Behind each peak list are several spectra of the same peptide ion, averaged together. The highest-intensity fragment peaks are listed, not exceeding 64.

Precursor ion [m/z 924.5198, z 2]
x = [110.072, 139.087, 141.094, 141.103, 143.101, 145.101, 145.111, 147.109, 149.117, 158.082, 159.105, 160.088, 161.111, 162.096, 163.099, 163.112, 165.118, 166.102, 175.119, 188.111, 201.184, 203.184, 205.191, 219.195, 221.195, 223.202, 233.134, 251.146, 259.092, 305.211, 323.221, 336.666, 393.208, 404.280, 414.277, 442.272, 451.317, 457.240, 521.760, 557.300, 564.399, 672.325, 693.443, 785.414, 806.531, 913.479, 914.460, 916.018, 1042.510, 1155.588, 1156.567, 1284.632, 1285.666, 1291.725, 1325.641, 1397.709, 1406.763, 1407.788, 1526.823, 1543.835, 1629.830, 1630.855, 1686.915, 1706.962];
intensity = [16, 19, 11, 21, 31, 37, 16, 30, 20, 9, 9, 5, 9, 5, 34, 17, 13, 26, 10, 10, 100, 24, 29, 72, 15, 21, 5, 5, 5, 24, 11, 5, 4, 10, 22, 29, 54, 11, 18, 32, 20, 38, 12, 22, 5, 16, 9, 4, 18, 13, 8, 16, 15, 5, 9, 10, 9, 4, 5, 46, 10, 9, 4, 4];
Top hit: (itraq8)-HDDLQELELK(itraq8)
Reliability: 0.99
Modified residues: an iTRAQ 8-plex tag on the N-terminus and an iTRAQ 8-plex tag on K10
Formula: C67[13C]14H134N20[15N]2O26
Matched intensity: 34%
Bonds covered: 9 of 9
Source protein: 3-demethoxyubiquinol 3-hydroxylase (ubiF, P75728)
Taxon: Escherichia coli
Identified fragments: 110.072 H immonium; 305.211 cleaved tag; 414.277 a1; 442.272 b1; 451.317 y1; 457.240 b5^2+; 521.760 b6^2+; 557.300 b2; 564.399 y2; 672.325 b3; 693.443 y3; 785.414 b4; 806.531 y4; 913.479 b5; 916.018 prec-NH3^2+; 1042.510 b6; 1155.588 b7; 1284.632 b8; 1291.725 y8; 1397.709 b9; 1406.763 y9; 1407.788 y9 13C

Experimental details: Source species: Escherichia coli. Tandem mass spectra were obtained by HCD.